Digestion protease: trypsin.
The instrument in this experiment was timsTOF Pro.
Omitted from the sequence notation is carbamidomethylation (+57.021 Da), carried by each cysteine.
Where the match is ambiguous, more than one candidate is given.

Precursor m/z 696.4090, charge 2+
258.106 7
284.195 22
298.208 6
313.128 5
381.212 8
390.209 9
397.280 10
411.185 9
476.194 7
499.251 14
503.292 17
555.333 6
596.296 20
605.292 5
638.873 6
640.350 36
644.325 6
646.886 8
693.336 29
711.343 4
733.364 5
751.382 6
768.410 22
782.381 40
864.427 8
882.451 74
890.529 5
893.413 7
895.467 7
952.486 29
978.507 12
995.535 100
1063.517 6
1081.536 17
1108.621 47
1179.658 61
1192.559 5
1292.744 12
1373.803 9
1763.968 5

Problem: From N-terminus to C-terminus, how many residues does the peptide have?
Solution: A total of 12 residues.

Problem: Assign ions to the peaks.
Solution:
390.209  y3 +NTR
503.292  y4 +L
640.350  y5 +H
768.410  y6 +Q
882.451  y7 +N
995.535  y8 +L
1108.621  y9 +I
1179.658  y10 +A
1292.744  y11 +L
284.195  b3 +VLA
397.280  b4 +I
751.382  y6-NH3
978.507  y8-NH3

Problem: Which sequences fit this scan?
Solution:
* VLAILNQHLNTR (secure, 99%)

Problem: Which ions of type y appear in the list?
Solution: y3, y4, y5, y6, y7, y8, y9, y10 and y11.